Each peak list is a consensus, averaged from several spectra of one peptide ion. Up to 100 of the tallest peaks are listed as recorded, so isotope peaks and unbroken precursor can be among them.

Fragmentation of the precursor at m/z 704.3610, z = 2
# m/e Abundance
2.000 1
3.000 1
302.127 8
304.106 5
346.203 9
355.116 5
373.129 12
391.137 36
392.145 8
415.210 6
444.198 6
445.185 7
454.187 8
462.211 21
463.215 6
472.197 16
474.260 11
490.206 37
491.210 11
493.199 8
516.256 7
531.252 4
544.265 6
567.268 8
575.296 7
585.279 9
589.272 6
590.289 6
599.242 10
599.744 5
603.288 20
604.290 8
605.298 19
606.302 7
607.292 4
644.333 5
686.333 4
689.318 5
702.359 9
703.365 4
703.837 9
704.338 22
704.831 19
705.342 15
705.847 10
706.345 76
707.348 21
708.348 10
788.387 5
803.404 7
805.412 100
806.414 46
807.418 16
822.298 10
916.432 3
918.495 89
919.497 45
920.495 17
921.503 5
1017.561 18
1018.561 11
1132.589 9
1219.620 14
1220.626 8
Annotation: 346.203: y3 | 474.260: y4 | 605.298: y5 | 706.345: y6 | 805.412: y7 | 918.495: y8 | 1017.561: y9 | 1132.589: y10 | 1219.620: y11 | 391.137: b4 | 490.206: b5 | 603.288: b6 | 702.359: b7 | 803.404: b8 | 689.318: y6-17 | 788.387: y7-17 | 373.129: b4-18 | 472.197: b5-18 | 585.279: b6-18 | 916.432: b9-18 | 462.211: a5 | 575.296: a6 | 302.127: int. SDV | 304.106: int. TSD | 415.210: int. SDVI | 392.145: b4+i | 463.215: a5+i | 491.210: b5+i | 604.290: b6+i | 606.302: y5+i | 703.365: b7+i | 707.348: y6+i | 708.348: y6+2i | 806.414: y7+i | 807.418: y7+2i | 919.497: y8+i | 920.495: y8+2i | 921.503: y8+3i | 1018.561: y9+i | 1220.626: y11+i
First choice: STSDVIVTMQAQK (confident, 99%)
Bonds covered: 9 of 12
Residues the ladder does not order: S1-T2, A11-K13

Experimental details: The specimen is from Zea mays. Fragment ions were generated by CID.